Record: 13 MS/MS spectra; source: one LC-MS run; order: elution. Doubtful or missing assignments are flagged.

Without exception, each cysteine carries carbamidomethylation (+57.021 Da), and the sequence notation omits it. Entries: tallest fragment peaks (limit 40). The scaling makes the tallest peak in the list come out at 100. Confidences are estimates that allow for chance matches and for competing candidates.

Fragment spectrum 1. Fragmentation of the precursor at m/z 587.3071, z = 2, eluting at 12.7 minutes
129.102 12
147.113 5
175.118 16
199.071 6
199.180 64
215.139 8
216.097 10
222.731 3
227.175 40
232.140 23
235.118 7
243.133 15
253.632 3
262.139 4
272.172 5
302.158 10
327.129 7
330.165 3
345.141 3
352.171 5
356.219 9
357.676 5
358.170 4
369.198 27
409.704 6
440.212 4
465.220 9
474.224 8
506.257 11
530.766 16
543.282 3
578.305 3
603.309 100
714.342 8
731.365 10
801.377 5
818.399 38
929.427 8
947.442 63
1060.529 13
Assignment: ILESQPHHGR
How sure: 99%
Molecular formula: C50H80N18O15; Bond coverage: 9 of 9; Neutral mass: 1172.600 Da
Annotation:
- y1 +R, 175.118
- y2 +G, 232.140
- y3 +H, 369.198
- y4 +H, 506.257
- y5 +P, 603.309
- y5²⁺, 302.158
- y6 +Q, 731.365
- y7 +S, 818.399
- y7²⁺, 409.704
- y8 +E, 947.442
- y8²⁺, 474.224
- y9 +L, 1060.529
- y9²⁺, 530.766
- b2 +IL, 227.175
- b3 +E, 356.219
- y3-NH3, 352.171
- y6-NH3, 714.342
- y6-NH3²⁺, 357.676
- y7-NH3, 801.377
- y8-H2O, 929.427
- y8-H2O²⁺, 465.220
- a2, 199.180
- parent-H2O²⁺, 578.305
- int LE-CO, 215.139
- int SQ, 216.097
- int PH, 235.118
- int LE, 243.133
- int ESQ-H2O, 327.129
- int LES, 330.165
- int ESQ, 345.141

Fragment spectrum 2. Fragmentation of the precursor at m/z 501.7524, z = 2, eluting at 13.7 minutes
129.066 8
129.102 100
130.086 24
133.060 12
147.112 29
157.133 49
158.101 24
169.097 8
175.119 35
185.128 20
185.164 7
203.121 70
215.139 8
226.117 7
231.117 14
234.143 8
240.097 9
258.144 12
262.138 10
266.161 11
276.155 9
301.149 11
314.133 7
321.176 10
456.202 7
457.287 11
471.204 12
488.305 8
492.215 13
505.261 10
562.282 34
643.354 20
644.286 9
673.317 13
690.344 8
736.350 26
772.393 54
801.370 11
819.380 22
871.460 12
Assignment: MVEADRPGK
How sure: 99%
Molecular formula: C41H71N13O14S; Bond coverage: 5 of 8; Neutral mass: 1001.490 Da
Annotation:
- y1 +K, 147.112
- y4 +RPG, 457.287
- y6 +AD, 643.354
- y7 +E, 772.393
- y8 +V, 871.460
- b2 +MV, 231.117
- y1-H2O, 129.102
- y1-NH3, 130.086
- a2, 203.121

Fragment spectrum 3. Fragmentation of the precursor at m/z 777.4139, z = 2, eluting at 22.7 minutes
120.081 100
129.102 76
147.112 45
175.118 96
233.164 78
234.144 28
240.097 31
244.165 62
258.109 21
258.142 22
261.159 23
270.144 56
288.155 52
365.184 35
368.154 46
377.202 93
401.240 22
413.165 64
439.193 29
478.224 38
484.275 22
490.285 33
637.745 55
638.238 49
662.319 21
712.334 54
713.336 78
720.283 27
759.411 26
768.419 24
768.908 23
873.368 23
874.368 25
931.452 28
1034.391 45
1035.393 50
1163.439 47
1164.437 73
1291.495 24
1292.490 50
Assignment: QQQALEEQGLGKPK
How sure: 60%
Neutral mass: 1552.813 Da
Annotation:
- y1 +K, 147.112
- y2 +P, 244.165
- y1-H2O, 129.102
- b2-NH3, 240.097
- b3-NH3, 368.154
- b4-NH3, 439.193
- parent-H2O²⁺, 768.419
- parent-NH3²⁺, 768.908

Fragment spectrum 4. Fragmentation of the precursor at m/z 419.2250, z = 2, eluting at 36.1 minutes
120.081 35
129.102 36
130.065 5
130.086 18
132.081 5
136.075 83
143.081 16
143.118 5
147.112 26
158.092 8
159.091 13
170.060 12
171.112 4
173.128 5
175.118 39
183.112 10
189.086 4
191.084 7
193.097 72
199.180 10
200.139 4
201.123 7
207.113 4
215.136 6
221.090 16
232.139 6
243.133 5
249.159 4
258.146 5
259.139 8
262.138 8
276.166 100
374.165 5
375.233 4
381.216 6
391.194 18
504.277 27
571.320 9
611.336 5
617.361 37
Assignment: GYLIDTR
How sure: 99%
Molecular formula: C37H60N10O12; Bond coverage: 5 of 6; Neutral mass: 836.435 Da
Annotation:
- y1 +R, 175.118
- y2 +T, 276.166
- y3 +D, 391.194
- y4 +I, 504.277
- y5 +L, 617.361
- b2 +GY, 221.090
- y1-NH3, 158.092
- y2-NH3, 259.139
- y3-NH3, 374.165
- a2, 193.097
- immonium Y, 136.075

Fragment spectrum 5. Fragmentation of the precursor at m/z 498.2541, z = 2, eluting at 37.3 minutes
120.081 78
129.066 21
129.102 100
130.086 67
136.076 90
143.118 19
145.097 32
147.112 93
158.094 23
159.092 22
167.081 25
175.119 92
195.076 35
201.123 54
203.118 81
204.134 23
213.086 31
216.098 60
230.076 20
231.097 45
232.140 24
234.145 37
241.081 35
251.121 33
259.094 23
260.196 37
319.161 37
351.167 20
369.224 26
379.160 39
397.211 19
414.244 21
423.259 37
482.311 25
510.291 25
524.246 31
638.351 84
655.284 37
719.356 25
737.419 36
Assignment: EEVSQYLK
How sure: 99%
Molecular formula: C44H70N10O16; Bond coverage: 5 of 7; Neutral mass: 994.494 Da
Annotation:
- y1 +K, 147.112
- y2 +L, 260.196
- y3 +Y, 423.259
- y5 +SQ, 638.351
- y6 +V, 737.419
- b2 +EE, 259.094
- y1-H2O, 129.102
- y1-NH3, 130.086
- b2-H2O, 241.081
- a2, 231.097
- int SQY, 379.160
- immonium Y, 136.076

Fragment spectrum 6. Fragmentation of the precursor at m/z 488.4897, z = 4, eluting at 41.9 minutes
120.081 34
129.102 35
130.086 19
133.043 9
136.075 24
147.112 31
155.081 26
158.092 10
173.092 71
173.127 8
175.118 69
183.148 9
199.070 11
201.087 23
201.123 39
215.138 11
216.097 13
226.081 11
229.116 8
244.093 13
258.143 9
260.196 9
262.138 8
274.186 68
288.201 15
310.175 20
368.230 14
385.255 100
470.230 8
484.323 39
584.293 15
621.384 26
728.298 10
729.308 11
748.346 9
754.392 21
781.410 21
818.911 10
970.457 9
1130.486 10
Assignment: AENEVDRDLQCHVPIR
How sure: 99%
Molecular formula: C80H131N27O28S; Bond coverage: 9 of 15; Neutral mass: 1949.930 Da
Annotation:
- y1 +R, 175.118
- y2 +I, 288.201
- y3 +P, 385.255
- y4 +V, 484.323
- y5 +H, 621.384
- y6 +C, 781.410
- y12²⁺, 754.392
- y13²⁺ +E, 818.911
- y14³⁺ +N, 584.293
- b2 +AE, 201.087
- y1-NH3, 158.092
- y3-NH3, 368.230
- a2, 173.092
- int EV-CO, 201.123
- int EN-CO, 216.097
- int EN-H2O, 226.081
- int EV, 229.116
- int EN, 244.093
- immonium C(cam), 133.043

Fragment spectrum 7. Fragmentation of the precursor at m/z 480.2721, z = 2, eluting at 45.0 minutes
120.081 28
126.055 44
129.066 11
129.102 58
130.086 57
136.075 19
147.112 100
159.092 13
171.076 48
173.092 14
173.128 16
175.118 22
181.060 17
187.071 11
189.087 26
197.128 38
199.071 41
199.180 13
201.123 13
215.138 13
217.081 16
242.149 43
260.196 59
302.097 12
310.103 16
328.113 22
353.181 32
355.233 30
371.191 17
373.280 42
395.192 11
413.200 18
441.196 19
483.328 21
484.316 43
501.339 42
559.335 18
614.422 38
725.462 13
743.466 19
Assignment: ESEIQLLK
How sure: 90%
Alternatives: DTEIQLLK (10%)
Molecular formula: C42H74N10O15; Bond coverage: 6 of 7; Neutral mass: 958.530 Da
Annotation (best match):
- y1 +K, 147.112
- y2 +L, 260.196
- y3 +L, 373.280
- y4 +Q, 501.339
- y5 +I, 614.422
- y6 +E, 743.466
- b2 +ES, 217.081
- y1-H2O, 129.102
- y1-NH3, 130.086
- y4-H2O, 483.328
- y4-NH3, 484.316
- b2-H2O, 199.071
- b3-H2O, 328.113
- b4-H2O, 441.196
- a2, 189.087
- int IQ, 242.149
- int EIQ-H2O, 353.181
- int IQL, 355.233
- int EIQ, 371.191

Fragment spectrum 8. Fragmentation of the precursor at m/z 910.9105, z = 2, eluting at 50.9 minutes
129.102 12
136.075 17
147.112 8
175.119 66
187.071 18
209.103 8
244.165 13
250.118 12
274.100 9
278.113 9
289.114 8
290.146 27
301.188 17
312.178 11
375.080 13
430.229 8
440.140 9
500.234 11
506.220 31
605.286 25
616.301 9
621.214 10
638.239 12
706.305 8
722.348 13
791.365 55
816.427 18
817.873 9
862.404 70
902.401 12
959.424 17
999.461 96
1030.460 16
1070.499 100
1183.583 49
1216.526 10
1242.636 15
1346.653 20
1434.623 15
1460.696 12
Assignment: GESSNYLAHAWVSEDR
How sure: 99%
Molecular formula: C78H113N23O28; Bond coverage: 13 of 15; Neutral mass: 1819.806 Da
Annotation:
- y1 +R, 175.119
- y2 +D, 290.146
- y4 +SE, 506.220
- y5 +V, 605.286
- y6 +W, 791.365
- y7 +A, 862.404
- y8 +H, 999.461
- y8²⁺, 500.234
- y9 +A, 1070.499
- y10 +L, 1183.583
- y11 +Y, 1346.653
- y12 +N, 1460.696
- y14²⁺ +SS, 817.873
- b2 +GE, 187.071
- b3 +S, 274.100
- b6 +SNY, 638.239
- b9 +LAH, 959.424
- b10 +A, 1030.460
- b11 +W, 1216.526
- b6-NH3, 621.214
- parent-NH3²⁺, 902.401
- int AH, 209.103
- int NY-CO, 250.118
- int NY, 278.113
- int SSN, 289.114
- immonium Y, 136.075

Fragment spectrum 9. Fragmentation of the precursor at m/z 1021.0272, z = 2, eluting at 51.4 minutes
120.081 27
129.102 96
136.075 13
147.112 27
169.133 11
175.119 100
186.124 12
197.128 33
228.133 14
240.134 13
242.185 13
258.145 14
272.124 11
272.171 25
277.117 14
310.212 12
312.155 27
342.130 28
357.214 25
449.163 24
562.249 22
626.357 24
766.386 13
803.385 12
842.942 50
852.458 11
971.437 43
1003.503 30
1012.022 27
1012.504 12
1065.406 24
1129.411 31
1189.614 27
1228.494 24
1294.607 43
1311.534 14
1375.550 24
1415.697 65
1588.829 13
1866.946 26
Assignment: VQELRPESGEEAVTLVER
How sure: 90%
Molecular formula: C86H145N25O32; Bond coverage: 5 of 17; Neutral mass: 2040.040 Da
Annotation:
- y1 +R, 175.119
- y11, 1189.614
- y13 +PE, 1415.697
- y15²⁺ +LR, 842.942
- b2 +VQ, 228.133
- b5 +ELR, 626.357
- b7 +PE, 852.458
- b17, 1866.946
- parent-H2O²⁺, 1012.022
- parent-NH3²⁺, 1012.504

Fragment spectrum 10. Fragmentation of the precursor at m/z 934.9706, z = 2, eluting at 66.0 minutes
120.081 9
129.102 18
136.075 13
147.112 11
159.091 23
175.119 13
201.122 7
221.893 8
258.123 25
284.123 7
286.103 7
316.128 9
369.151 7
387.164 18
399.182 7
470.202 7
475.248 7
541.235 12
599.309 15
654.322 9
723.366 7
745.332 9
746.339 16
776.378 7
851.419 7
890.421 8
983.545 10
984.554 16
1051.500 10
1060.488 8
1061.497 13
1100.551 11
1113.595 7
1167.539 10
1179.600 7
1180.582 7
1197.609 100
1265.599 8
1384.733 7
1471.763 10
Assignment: AWEATLPPLNDSVQAEK
How sure: 99%
Molecular formula: C83H129N21O28; Bond coverage: 8 of 16; Neutral mass: 1867.927 Da
Annotation:
- y1 +K, 147.112
- y4 +QAE, 475.248
- y7 +DSV, 776.378
- y8 +N, 890.421
- y10 +PL, 1100.551
- y11 +P, 1197.609
- y11²⁺, 599.309
- b2 +AW, 258.123
- b3 +E, 387.164
- y1-H2O, 129.102
- y11-H2O, 1179.600
- y11-NH3, 1180.582
- b3-H2O, 369.151
- b5-H2O, 541.235
- b6-H2O, 654.322
- int WE, 316.128
- immonium W, 159.091

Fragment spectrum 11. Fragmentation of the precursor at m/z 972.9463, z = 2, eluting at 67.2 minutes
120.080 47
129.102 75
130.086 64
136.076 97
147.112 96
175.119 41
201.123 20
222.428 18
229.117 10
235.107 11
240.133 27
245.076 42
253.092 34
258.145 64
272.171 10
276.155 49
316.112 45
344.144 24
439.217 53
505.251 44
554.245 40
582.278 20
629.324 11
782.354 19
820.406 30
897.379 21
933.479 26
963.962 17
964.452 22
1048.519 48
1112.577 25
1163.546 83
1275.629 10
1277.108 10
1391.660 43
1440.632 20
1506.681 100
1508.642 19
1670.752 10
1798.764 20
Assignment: FSNRPFALDDLDDYEK
How sure: 99%
Molecular formula: C87H125N21O30; Bond coverage: 9 of 15; Neutral mass: 1943.878 Da
Annotation:
- y1 +K, 147.112
- y2 +E, 276.155
- y3 +Y, 439.217
- y4 +D, 554.245
- y6 +LD, 782.354
- y7 +D, 897.379
- b2 +FS, 235.107
- b4 +NR, 505.251
- b7 +PFA, 820.406
- b9 +LD, 1048.519
- b10 +D, 1163.546
- b10²⁺, 582.278
- b12 +LD, 1391.660
- b13 +D, 1506.681
- y1-H2O, 129.102
- y1-NH3, 130.086
- y2-H2O, 258.145
- int LD-CO, 201.123
- int LD, 229.117
- int LDD, 344.144
- immonium F, 120.080
- immonium Y, 136.076

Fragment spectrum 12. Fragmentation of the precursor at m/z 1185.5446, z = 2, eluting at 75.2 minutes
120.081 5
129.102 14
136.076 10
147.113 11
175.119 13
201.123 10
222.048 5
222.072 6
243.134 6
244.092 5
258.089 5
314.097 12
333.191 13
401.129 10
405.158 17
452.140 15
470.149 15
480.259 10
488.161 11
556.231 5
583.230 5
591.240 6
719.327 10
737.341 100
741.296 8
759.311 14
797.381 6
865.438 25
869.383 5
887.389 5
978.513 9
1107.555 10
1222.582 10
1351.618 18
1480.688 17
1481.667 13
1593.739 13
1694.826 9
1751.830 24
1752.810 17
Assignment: ESDSSLGTLEEDELKPCFWK
How sure: 99%
Molecular formula: C103H156N24O38S; Bond coverage: 13 of 19; Neutral mass: 2369.075 Da
Annotation:
- y1 +K, 147.113
- y2 +W, 333.191
- y3 +F, 480.259
- y5 +PC, 737.341
- y6 +K, 865.438
- y7 +L, 978.513
- y8 +E, 1107.555
- y9 +D, 1222.582
- y10 +E, 1351.618
- y11 +E, 1480.688
- y12 +L, 1593.739
- y12²⁺, 797.381
- y13 +T, 1694.826
- y14 +G, 1751.830
- y1-H2O, 129.102
- b3-H2O, 314.097
- b4-H2O, 401.129
- b5-H2O, 488.161
- b8-H2O, 759.311
- int SL, 201.123
- int LE, 243.134
- int PC, 258.089
- int PCF, 405.158
- int PCFW, 591.240
- immonium F, 120.081

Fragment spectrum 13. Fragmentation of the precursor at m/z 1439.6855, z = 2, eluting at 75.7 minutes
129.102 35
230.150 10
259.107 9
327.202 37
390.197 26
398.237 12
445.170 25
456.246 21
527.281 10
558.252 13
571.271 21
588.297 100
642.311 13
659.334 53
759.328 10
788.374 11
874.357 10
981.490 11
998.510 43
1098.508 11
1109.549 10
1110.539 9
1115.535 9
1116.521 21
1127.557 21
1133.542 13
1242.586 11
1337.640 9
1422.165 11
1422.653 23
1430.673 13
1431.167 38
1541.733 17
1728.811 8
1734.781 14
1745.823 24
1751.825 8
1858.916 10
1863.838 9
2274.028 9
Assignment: QFEGLSDDKLGFGLEDEPLEAPTKEN
How sure: 90%
Molecular formula: C126H192N30O47; Bond coverage: 10 of 25; Neutral mass: 2877.356 Da
Annotation:
- y3 +KEN, 390.197
- y5 +PT, 588.297
- y6 +A, 659.334
- y7 +E, 788.374
- y9 +PL, 998.510
- y10 +E, 1127.557
- y11 +D, 1242.586
- y14 +GLE, 1541.733
- y16 +GF, 1745.823
- y17 +L, 1858.916
- b10, 1133.542
- b12 +GF, 1337.640
- b16, 1751.825
- b20²⁺, 1110.539
- y5-NH3, 571.271
- y6-NH3, 642.311
- y9-NH3, 981.490
- y10-H2O, 1109.549
- y16-NH3, 1728.811
- b2-NH3, 259.107
- b4-NH3, 445.170
- b5-NH3, 558.252
- b7-H2O, 759.328
- b8-H2O, 874.357
- b10-H2O, 1115.535
- b10-NH3, 1116.521
- b16-NH3, 1734.781
- b17-NH3, 1863.838
- b21-NH3, 2274.028
- parent-H2O²⁺, 1430.673
- parent-NH3²⁺, 1431.167
- int TK, 230.150
- int PTK, 327.202
- int APTK, 398.237
- int PTKE, 456.246

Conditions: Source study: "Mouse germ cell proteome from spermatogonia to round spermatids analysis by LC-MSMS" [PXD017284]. This one is from Mus musculus. Sample conditions: material: male germ cells; time: round spermatids; fraction: fraction 1. Proteins were digested with trypsin. Mass spectrometer: Q Exactive HF. Fragmentation method: HCD.